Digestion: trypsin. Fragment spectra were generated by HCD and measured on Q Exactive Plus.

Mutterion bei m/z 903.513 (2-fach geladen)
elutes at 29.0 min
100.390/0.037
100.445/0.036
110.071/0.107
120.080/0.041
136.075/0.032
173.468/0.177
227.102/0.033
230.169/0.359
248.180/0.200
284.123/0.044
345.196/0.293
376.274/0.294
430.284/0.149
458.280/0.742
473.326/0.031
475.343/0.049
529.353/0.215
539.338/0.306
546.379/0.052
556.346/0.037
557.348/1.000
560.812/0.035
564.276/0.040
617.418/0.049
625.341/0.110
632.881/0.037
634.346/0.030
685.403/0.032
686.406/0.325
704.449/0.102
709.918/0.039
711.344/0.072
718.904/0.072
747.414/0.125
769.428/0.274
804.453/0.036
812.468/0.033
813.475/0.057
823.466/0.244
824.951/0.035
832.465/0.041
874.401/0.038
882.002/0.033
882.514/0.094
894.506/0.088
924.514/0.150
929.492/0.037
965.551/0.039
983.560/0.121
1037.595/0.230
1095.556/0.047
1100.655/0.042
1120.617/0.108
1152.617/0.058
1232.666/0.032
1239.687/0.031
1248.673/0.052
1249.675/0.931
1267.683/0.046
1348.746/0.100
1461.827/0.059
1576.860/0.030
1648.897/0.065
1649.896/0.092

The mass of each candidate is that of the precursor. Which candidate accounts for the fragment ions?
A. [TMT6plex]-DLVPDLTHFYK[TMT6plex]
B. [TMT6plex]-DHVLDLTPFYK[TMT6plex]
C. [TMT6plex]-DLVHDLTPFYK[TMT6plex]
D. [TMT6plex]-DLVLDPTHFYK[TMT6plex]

It is A, [TMT6plex]-DLVPDLTHFYK[TMT6plex].

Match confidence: 0.99
Interpreted peaks:
- 110.071: immonium H
- 120.080: immonium F
- 136.075: immonium Y
- 230.169: intact tag
- 345.196: b1
- 376.274: y1
- 430.284: a2
- 458.280: b2
- 529.353: a3
- 539.338: y2
- 557.348: b3
- 560.812: b8^2
- 564.276: int. PDLTH
- 625.341: y8^2
- 634.346: b9^2
- 686.406: y3
- 711.344: int. PDLTHF
- 769.428: b5
- 823.466: y4
- 882.514: b6
- 894.506: prec-H2O^2
- 924.514: y5
- 965.551: b7-H2O
- 983.560: b7
- 1037.595: y6
- 1120.617: b8
- 1152.617: y7
- 1239.687: a9
- 1249.675: y8
- 1267.683: b9
- 1348.746: y9
- 1461.827: y10